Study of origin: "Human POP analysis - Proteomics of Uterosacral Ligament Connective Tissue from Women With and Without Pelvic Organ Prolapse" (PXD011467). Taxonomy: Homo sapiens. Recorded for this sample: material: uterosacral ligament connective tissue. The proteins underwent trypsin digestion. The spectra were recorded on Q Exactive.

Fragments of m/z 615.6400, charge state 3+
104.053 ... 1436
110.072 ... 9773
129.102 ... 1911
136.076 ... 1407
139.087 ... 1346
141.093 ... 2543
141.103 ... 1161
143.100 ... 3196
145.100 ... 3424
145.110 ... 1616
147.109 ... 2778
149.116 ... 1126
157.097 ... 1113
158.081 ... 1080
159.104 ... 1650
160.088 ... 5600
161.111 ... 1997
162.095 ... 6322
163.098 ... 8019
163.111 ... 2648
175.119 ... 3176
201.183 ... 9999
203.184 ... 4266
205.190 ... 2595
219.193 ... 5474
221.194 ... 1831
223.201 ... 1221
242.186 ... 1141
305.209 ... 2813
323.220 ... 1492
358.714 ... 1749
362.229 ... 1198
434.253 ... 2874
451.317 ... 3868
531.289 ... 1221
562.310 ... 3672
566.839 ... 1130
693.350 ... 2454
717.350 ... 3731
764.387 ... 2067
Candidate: (+304.21)-EQMALNHGEEQVR 0.99
Precursor error: -9.3 ppm
Matched intensity: 28%
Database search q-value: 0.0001
Organism: Homo sapiens
Observed mass: 1843.898 Da
Annotated peaks:
110.07  immonium H
717.35  y6
562.31  b2
175.12  y1
434.25  b1
305.21  cleaved tag
693.35  b3
764.39  b4
104.05  immonium M
531.29  y4